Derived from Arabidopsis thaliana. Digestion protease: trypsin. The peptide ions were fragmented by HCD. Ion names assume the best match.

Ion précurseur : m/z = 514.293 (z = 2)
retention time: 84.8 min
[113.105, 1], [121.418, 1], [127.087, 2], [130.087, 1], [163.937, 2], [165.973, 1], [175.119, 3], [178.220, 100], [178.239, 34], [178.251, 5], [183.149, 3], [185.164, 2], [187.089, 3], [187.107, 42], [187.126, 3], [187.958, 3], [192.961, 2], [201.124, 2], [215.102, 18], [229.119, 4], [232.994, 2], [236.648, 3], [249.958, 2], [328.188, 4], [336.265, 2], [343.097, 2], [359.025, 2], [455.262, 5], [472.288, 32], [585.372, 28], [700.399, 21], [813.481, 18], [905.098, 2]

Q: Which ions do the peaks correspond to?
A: [(187.107, "a(2)"), (472.288, "y(4)"), (585.372, "y(5)"), (700.399, "y(6)"), (215.102, "b(2)"), (813.481, "y(7)"), (455.262, "y(4)-NH3"), (328.188, "b(3)"), (229.119, "LD internal"), (236.648, "y(4)++"), (175.119, "y(1)"), (201.124, "IS internal")]

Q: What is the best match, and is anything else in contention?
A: DVLDIPISR, almost certain, 99%

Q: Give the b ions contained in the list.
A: b2 and b3.

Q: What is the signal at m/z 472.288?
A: That's y(4) at m/z 472.288, in other words the last 4 residues (PISR), charge 1+.